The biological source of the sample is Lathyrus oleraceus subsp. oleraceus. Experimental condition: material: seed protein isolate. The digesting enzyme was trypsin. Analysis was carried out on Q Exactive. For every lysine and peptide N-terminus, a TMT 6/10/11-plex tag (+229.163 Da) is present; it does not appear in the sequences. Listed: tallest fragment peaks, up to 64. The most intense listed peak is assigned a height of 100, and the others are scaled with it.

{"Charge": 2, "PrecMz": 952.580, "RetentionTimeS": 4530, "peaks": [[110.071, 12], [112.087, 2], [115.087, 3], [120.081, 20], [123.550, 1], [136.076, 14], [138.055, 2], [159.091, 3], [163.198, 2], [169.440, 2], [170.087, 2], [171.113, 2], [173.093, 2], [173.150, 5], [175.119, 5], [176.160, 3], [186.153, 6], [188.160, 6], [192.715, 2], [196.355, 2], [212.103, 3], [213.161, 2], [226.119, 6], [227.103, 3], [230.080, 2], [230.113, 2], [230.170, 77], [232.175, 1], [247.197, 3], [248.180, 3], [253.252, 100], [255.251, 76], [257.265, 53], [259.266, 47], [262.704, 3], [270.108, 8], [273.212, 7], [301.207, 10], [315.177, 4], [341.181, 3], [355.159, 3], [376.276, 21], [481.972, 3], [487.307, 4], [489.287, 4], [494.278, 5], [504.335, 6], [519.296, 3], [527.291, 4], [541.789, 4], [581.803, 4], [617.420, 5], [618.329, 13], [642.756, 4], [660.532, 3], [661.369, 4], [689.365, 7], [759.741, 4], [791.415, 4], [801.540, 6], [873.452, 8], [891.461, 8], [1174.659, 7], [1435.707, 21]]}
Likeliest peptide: ATSEATTLVALLQK [confident, 99%]
Modified residues: only the fixed ones
Theoretical neutral mass: 1903.1396 Da
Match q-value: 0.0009
Protein's organism: Pisum sativum
Observed mass: 1903.145 Da
Residues whose order the peaks leave open: T2-S3, L8-V9
Explained peaks: 230.17 [tag ion]; 273.21 [a1]; 301.21 [b1]; 376.28 [y1]; 487.31 [y2-NH3]; 489.29 [b3]; 504.34 [y2]; 617.42 [y3]; 618.33 [b4]; 661.37 [a5]; 689.37 [b5]; 801.54 [y5]; 873.45 [b7-H2O]; 891.46 [b7]; 1174.66 [b10]